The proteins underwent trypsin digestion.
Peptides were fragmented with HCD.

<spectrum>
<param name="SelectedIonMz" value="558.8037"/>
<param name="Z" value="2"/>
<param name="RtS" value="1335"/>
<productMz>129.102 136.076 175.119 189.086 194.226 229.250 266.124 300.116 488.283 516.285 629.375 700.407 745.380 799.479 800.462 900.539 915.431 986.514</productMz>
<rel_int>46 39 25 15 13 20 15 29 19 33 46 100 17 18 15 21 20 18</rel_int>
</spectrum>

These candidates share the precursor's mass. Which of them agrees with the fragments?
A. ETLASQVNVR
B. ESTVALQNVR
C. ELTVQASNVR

Candidate B. Matching the b and y ions to the spectrum gives 1 for A, 6 for B and 1 for C.

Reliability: near certain
Ions assigned:
- 175.119: y1
- 189.086: a2
- 300.116: b3-H2O
- 516.285: y4
- 629.375: y5
- 700.407: y6
- 799.479: y7
- 900.539: y8